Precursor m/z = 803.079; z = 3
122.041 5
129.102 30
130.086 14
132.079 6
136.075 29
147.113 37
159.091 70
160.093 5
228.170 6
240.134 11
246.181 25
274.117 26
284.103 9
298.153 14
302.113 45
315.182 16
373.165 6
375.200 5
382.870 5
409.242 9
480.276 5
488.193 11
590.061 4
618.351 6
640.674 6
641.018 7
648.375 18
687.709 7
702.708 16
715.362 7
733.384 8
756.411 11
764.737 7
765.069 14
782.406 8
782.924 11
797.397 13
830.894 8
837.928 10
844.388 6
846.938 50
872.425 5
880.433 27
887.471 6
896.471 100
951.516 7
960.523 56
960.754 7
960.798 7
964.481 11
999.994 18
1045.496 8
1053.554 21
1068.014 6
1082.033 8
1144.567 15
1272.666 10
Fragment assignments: 147.113 [y1 +K], 246.181 [y2 +V], 409.242 [y3 +Y], 480.276 [y4 +A], 648.375 [y6 +PA], 951.516 [y9 +GFV], 618.351 [y11^2 +RQ], 782.406 [y14^2 +VND], 846.938 [y15^2 +E], 896.471 [y16^2 +V], 960.523 [y17^2 +K], 1053.554 [y18^2 +W], 702.708 [y18^3], 764.737 [y19^3 +W], 302.113 [b2 +DW], 488.193 [b3 +W], 715.362 [b5 +KV], 844.388 [b6 +E], 830.894 [b13^2], 880.433 [b14^2 +V], 964.481 [b16^2 +PA], 999.994 [b17^2 +A], 129.102 [y1-18], 130.086 [y1-17], 228.170 [y2-18], 837.928 [y15-18^2], 887.471 [y16-18^2], 284.103 [b2-18], 274.117 [a2], 797.397 [precursor-17^3], 240.134 [int(PAA)], 315.182 [int(WK)], 373.165 [int(WW)], 136.075 [Y immonium], 159.091 [W immonium], 160.093 [W immonium M+1], 765.069 [y19^3 M+1]
Proposed sequence: DWWKVEVNDRQGFVPAAYVK - near certain
Modifications: none | Calculated monoisotopic mass: 2406.2121 Da | Cleavages seen: 14 of 19 | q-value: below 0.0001

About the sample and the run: Organisms in this study: Homo sapiens and Mus musculus. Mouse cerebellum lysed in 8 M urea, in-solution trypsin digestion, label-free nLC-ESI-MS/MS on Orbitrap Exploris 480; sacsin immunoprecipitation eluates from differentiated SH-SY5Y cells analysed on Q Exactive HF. The enzyme used for digestion was trypsin. Frag. method: HCD.